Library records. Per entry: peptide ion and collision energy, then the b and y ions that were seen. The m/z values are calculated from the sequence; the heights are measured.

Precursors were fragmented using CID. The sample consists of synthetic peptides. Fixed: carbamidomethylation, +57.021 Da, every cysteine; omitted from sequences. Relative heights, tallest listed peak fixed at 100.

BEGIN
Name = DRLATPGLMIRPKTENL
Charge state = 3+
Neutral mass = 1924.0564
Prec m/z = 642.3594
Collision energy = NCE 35
peak, mz, Height %, ion
1, 193.113, 1, b3 2+
2, 246.145, 2, y2
3, 272.135, 1, b2
4, 279.156, 1, b5 2+
5, 351.195, 1, y6 2+
6, 356.193, 2, b7 2+
7, 375.187, 2, y3
8, 385.219, 1, b3
9, 412.735, 4, b8 2+
10, 429.246, 2, y7 2+
11, 456.257, 4, b4
12, 476.235, 2, y4
13, 478.255, 4, b9 2+
14, 534.797, 4, b10 2+
15, 551.308, 4, y9 2+
16, 557.304, 7, b5
17, 604.330, 100, y5
18, 612.848, 18, b11 2+
19, 636.361, 4, y11 2+
20, 654.357, 7, b6
21, 661.374, 1, b12 2+
22, 684.887, 8, y12 2+
23, 701.383, 6, y6
24, 711.378, 11, b7
25, 725.422, 17, b13 2+
26, 735.411, 3, y13 2+
27, 770.929, 7, y14 2+
28, 775.945, 5, b14 2+
29, 824.462, 14, b8
30, 827.471, 5, y15 2+
31, 840.467, 30, b15 2+
32, 857.484, 4, y7
33, 897.488, 8, b16 2+
34, 905.522, 1, y16 2+
35, 955.503, 6, b9
36, 970.568, 4, y8
37, 1068.587, 1, b10
38, 1101.609, 2, y9
39, 1214.693, 1, y10
40, 1271.714, 1, y11
41, 1368.767, 1, y12
42, 1469.814, 1, y13
END

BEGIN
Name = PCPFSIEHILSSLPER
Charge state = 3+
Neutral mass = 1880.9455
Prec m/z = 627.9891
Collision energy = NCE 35
peak, mz, Height %, ion
1, 201.111, 1, y3 2+
2, 258.091, 8, b2
3, 301.169, 1, y5 2+
4, 304.162, 1, y2
5, 344.685, 1, y6 2+
6, 355.143, 1, b3
7, 401.214, 7, y3
8, 401.227, 7, y7 2+
9, 457.769, 1, y8 2+
10, 484.718, 20, b8 2+
11, 502.212, 3, b4
12, 514.298, 14, y4
13, 526.298, 5, y9 2+
14, 541.260, 21, b9 2+
15, 589.244, 1, b5
16, 590.820, 13, y10 2+
17, 597.802, 15, b10 2+
18, 601.330, 21, y5
19, 641.318, 3, b11 2+
20, 647.362, 1, y11 2+
21, 684.834, 3, b12 2+
22, 688.362, 16, y6
23, 690.878, 5, y12 2+
24, 702.328, 1, b6
25, 741.376, 2, b13 2+
26, 764.412, 2, y13 2+
27, 789.903, 2, b14 2+
28, 801.446, 20, y7
29, 812.938, 100, y14 2+
30, 831.371, 3, b7
31, 854.424, 3, b15 2+
32, 892.954, 5, y15 2+
33, 914.531, 6, y8
34, 968.429, 2, b8
35, 1051.589, 3, y9
36, 1081.514, 1, b9
37, 1180.632, 1, y10
38, 1194.598, 1, b10
39, 1293.716, 1, y11
40, 1368.662, 1, b12
41, 1481.746, 1, b13
END

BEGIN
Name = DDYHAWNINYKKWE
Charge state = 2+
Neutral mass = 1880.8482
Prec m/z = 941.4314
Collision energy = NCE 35
peak, mz, Height %, ion
1, 334.140, 1, y2
2, 394.124, 1, b3
3, 462.235, 4, y3
4, 508.217, 1, b8 2+
5, 531.183, 3, b4
6, 565.239, 1, b9 2+
7, 590.330, 2, y4
8, 602.221, 5, b5
9, 676.343, 1, y10 2+
10, 744.873, 4, y11 2+
11, 753.393, 11, y5
12, 774.865, 10, b12 2+
13, 788.300, 5, b6
14, 826.404, 23, y12 2+
15, 867.436, 100, y6
16, 867.905, 100, b13 2+
17, 883.918, 7, y13 2+
18, 902.343, 3, b7
19, 980.520, 1, y7
20, 1015.427, 6, b8
21, 1094.563, 4, y8
22, 1129.470, 4, b9
23, 1280.642, 6, y9
24, 1292.533, 6, b10
25, 1351.679, 5, y10
26, 1420.628, 4, b11
27, 1488.738, 1, y11
28, 1548.723, 2, b12
END